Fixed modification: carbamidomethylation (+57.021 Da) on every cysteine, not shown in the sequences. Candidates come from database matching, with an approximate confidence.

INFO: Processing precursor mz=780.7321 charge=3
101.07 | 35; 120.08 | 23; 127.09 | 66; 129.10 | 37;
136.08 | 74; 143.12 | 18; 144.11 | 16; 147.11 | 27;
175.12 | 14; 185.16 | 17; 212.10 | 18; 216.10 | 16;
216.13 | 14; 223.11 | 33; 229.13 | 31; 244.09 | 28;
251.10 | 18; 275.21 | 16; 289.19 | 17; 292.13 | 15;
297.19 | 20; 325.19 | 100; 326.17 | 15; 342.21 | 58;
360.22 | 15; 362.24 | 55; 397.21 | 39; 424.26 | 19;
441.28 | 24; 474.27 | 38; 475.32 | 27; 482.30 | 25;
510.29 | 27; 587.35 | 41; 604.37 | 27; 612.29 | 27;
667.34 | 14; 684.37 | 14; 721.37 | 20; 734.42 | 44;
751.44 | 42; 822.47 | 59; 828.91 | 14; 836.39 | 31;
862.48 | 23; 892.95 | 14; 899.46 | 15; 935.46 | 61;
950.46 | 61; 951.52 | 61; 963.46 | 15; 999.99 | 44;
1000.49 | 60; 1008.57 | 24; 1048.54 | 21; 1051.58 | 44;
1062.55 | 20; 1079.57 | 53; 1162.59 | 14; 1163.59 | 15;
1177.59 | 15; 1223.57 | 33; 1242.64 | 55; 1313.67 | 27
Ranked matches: {"[Carbamyl]-KGIVDQSQQAYQEAFEISKK": 0.99}
Mods: carbamylation on the N-terminus
Elemental formula: C102H162N28O35
Calculated mass: 2339.1757 Da
Precursor error: -0.5 ppm
Matched intensity: 62%
Protein: 14-3-3 protein zeta/delta (YWHAZ, P63104)
Protein positions: 139-158
Neutral mass: 2339.174 Da
Peak identities: y1 147.11; y2 275.21; y3 362.24; y4 475.32; y5 604.37; y6 751.44; y7 822.47; y8 951.52; y9 1079.57; y10 1242.64; y11 1313.67; y12^2+ 721.37; y14^2+ 828.91; y15^2+ 892.95; y16^2+ 950.46; y17^2+ 999.99; b2 229.13; b3 342.21; b4 441.28; b6 684.37; b8 899.46; y1-H2O 129.10; y9-NH3 1062.55; b2-NH3 212.10; b3-NH3 325.19; b4-NH3 424.26; b6-NH3 667.34; a1 144.11; int. QS 216.10; int. SK 216.13; int. DQ 244.09; int. YQ 292.13; immonium Q 101.07; immonium F 120.08; immonium Y 136.08; y17^2+ isotope 1000.49

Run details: Taxonomy: Homo sapiens. The sample: clinical group: histologically normal; time: adult; material: CD4+ T cells; extract: SDS-PAGE gel protein fractionation; method: gel fractionation, LTQ Orbitrap Velos; fraction: 18. enzyme=trypsin. Fragmentation: HCD.